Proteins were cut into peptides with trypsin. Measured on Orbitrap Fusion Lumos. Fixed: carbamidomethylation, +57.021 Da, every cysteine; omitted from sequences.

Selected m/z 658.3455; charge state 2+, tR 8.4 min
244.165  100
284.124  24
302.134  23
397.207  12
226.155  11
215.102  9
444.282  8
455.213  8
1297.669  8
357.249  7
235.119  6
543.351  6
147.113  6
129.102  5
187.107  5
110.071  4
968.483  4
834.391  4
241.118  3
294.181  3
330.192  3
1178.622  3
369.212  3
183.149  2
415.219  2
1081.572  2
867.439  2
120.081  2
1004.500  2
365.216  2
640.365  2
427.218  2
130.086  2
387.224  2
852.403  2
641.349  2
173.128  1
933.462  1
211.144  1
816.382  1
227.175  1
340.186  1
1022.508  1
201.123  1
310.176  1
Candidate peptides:
#1 HPLTGGGMTVAFK: confident, 99%
Mods: none | Chemical formula: C59H94N16O16S | Monoisotopic mass: 1314.6754 Da | Share of listed intensity explained: 18% | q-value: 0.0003 | Observed mass: 1314.676 Da
Ion assignments: 235.119 -> b2+, 147.113 -> y1+, 129.102 -> y1-H2O+, 110.071 -> H immonium, 968.483 -> y10+, 834.391 -> b9-H2O+, 294.181 -> y2+, 330.192 -> b3-H2O+, 1178.622 -> y12+, 1081.572 -> y11+, 867.439 -> y9+, 120.081 -> F immonium, 1004.500 -> b11-H2O+, 365.216 -> y3+, 130.086 -> y1-NH3+, 852.403 -> b9+, 933.462 -> b10-H2O+, 1022.508 -> b11+